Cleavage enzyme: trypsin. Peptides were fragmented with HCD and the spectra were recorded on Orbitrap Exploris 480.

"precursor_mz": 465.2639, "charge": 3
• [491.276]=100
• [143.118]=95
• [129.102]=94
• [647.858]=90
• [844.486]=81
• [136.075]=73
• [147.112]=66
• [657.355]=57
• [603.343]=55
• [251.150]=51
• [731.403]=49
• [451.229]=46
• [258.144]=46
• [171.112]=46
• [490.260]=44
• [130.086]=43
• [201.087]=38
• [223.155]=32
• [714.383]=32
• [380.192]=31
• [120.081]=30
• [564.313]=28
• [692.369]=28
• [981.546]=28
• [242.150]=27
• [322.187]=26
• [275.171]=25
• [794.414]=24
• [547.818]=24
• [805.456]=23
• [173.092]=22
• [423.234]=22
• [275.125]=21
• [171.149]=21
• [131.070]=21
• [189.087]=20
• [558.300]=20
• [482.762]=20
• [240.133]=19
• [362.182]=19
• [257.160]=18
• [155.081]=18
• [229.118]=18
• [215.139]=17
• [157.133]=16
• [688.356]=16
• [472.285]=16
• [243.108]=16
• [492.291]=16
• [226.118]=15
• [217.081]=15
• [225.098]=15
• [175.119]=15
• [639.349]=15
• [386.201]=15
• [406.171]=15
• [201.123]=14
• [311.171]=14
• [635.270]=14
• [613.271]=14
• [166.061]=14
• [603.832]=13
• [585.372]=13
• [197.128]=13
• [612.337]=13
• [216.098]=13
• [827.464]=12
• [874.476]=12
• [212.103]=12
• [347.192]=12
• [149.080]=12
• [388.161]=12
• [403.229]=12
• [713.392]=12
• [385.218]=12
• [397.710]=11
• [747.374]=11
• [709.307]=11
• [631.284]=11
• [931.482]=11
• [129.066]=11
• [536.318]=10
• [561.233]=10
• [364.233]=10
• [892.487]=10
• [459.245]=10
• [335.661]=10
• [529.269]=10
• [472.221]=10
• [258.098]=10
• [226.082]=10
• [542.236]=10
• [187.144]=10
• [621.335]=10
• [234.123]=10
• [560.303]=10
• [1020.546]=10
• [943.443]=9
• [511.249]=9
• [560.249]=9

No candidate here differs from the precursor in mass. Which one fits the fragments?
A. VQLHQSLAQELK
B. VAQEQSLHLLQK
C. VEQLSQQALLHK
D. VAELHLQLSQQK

The answer is D, VAELHLQLSQQK. Totals of matched b and y ions: 3 for A, 6 for B, 3 for C and 13 for D.

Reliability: secure, 99%
Matched peaks:
y1-H2O 129.10
y1-NH3 130.09
a2 143.12
y1 147.11
b2 171.11
y2-H2O 257.16
y2-NH3 258.14
y2 275.17
int ELH-H2O 362.18
int LHL 364.23
int ELH 380.19
y3-H2O 385.22
y3-NH3 386.20
y3 403.23
int AELH 451.23
y8-NH3^2 482.76
y4 490.26
y8^2 491.28
int LHLQ 492.29
y9^2 547.82
y5 603.34
y10-NH3^2 603.83
y10^2 612.34
y11-NH3^2 639.35
y11^2 647.86
y6-H2O 713.39
y6-NH3 714.38
y6 731.40
y7-NH3 827.46
y7 844.49
y8 981.55